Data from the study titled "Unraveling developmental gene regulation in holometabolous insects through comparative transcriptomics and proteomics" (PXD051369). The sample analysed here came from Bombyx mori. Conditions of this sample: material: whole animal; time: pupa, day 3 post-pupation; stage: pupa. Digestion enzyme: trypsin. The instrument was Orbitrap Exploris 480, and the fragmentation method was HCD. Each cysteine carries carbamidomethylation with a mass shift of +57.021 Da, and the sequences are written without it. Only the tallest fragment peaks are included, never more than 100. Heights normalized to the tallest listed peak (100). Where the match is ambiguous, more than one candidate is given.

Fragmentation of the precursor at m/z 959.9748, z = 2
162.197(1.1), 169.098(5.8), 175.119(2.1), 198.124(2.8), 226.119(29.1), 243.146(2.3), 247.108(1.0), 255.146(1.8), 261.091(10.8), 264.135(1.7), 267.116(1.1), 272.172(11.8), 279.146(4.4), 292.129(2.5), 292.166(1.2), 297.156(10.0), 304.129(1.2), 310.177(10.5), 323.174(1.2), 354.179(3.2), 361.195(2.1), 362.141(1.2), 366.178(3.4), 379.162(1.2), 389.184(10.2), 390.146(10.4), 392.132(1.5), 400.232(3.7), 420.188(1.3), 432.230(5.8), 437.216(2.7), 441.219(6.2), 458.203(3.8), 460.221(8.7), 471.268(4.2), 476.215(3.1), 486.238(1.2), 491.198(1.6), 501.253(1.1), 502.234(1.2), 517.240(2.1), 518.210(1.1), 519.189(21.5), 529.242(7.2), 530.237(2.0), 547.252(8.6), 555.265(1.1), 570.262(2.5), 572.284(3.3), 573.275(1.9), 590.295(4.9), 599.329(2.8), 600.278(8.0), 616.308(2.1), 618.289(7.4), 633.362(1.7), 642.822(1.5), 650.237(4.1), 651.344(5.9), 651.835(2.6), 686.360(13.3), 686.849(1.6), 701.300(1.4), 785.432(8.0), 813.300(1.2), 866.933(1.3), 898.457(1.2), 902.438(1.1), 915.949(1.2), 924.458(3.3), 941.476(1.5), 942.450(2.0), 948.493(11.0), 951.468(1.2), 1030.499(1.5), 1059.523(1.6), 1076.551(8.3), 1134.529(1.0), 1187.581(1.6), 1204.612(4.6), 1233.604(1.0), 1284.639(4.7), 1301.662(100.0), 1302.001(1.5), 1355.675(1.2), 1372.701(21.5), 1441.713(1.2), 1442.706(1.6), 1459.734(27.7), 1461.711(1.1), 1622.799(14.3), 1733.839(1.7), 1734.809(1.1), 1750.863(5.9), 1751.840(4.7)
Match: APQYSAPQQYVSQAQPR - confident, 99%
Modified residues: none; Chemical formula: C84H127N25O27; Calculated monoisotopic mass: 1917.9333 Da; Error: +0.9 ppm; Share of listed intensity explained: 74%; Cleavages seen: 16 of 16; Protein match: Putative cuticle protein (BmorCPR10, C0H6K1); Position in protein: 130-146; Taxon: Bombyx mori; Order taken from the database: none
Explained peaks: 175.119 (y1); 272.172 (y2); 400.232 (y3); 471.268 (y4); 599.329 (y5); 686.360 (y6); 785.432 (y7); 948.493 (y8); 1076.551 (y9); 1204.612 (y10); 1301.662 (y11); 1372.701 (y12); 686.849 (y12²⁺); 1459.734 (y13); 1622.799 (y14); 1750.863 (y15); 924.458 (y16²⁺); 169.098 (b2); 297.156 (b3); 460.221 (b4); 547.252 (b5); 618.289 (b6); 1134.529 (b10); 1233.604 (b11); 255.146 (y2-NH3); 1059.523 (y9-NH3); 1187.581 (y10-NH3); 1284.639 (y11-NH3); 642.822 (y11-NH3²⁺); 1355.675 (y12-NH3); 1441.713 (y13-H2O); 1442.706 (y13-NH3); 1733.839 (y15-NH3); 866.933 (y15-H2O²⁺); 915.949 (y16-NH3²⁺); 279.146 (b3-H2O); 529.242 (b5-H2O); 600.278 (b6-H2O); 590.295 (a6); 951.468 (precursor-NH3²⁺); 198.124 (PQ-CO internal); 226.119 (PQ internal); 264.135 (QY-CO internal); 292.129 (QY internal); 354.179 (PQQ internal); 379.162 (QYS internal); 389.184 (PQY internal); 420.188 (QQY internal); 476.215 (PQYS internal); 517.240 (PQQY internal); 616.308 (PQQYV internal)